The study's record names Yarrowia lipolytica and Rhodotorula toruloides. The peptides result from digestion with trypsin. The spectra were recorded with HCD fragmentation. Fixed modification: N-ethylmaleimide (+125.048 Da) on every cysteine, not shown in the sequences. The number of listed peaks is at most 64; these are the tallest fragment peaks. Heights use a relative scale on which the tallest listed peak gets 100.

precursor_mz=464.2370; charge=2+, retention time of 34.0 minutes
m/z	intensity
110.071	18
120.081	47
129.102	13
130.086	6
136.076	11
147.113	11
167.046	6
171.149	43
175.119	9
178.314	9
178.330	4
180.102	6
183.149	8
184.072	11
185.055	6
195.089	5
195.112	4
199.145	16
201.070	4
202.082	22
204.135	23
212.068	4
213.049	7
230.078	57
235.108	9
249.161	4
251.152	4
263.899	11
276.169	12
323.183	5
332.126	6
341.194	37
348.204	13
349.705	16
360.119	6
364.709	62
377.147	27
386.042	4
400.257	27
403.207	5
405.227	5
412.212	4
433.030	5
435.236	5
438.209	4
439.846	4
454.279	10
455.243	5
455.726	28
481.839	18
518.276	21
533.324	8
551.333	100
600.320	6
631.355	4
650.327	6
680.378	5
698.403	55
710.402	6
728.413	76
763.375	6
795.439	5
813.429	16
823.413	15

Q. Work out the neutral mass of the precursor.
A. 926.459 Da, which is the difference m/z − 1.00728 multiplied by 2.

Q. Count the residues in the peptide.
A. 8 residues long.

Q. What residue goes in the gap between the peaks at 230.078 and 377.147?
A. Difference 147.069, in line with phenylalanine (F) (residue mass 147.068).

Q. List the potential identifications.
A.
1) NDFPIHGK | almost certain

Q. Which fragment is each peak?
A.
mz,ion
110.071,imm H
120.081,imm F
129.102,y1-H2O+
130.086,y1-NH3+
147.113,y1+
195.089,internal HG
202.082,a2+
204.135,y2+
212.068,b2-H2O+
213.049,b2-NH3+
230.078,b2+
251.152,internal IH
276.169,y5++
323.183,y3-H2O+
341.194,y3+
348.204,internal PIH
349.705,y6++
360.119,b3-NH3+
377.147,b3+
405.227,internal PIHG
454.279,y4+
455.726,parent-NH3++
551.333,y5+
698.403,y6+
813.429,y7+

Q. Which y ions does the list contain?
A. y1, y2, y3, y4, y5, y6 and y7.

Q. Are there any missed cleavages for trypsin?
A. None were missed.